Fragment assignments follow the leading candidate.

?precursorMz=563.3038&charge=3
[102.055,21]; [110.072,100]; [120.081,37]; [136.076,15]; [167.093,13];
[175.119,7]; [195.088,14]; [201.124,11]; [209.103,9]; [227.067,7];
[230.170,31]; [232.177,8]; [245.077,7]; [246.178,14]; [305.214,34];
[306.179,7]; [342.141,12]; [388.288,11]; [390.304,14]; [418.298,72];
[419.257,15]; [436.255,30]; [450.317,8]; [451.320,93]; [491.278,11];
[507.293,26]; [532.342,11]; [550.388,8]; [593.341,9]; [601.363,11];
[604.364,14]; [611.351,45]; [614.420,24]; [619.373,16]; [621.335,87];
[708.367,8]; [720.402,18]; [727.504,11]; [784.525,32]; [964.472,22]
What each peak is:
102.055: immonium E
305.214: cleaved tag
306.179: y2^2+
436.255: b1
451.320: y1
507.293: b2
593.341: a3
611.351: y2
621.335: b3
720.402: b4
964.472: b6
Peptide matches:
- (+304.21)-MANVEDLC(+57.02)K(+304.21) (prob. 99%)
Bond coverage: 7 of 8; Protein: Probable nucleolar protein 5-2 (NOP5-2, Q9MAB3); Residues: 23-31; Observed mass: 1686.890 Da

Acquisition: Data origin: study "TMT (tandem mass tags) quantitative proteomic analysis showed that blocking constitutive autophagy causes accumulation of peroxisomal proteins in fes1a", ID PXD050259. The origin of the sample is Arabidopsis thaliana. Recorded for this sample: material: seedlings; medium: MS solid medium. Enzyme: trypsin. Which instrument and fragmentation? Q Exactive HF and HCD.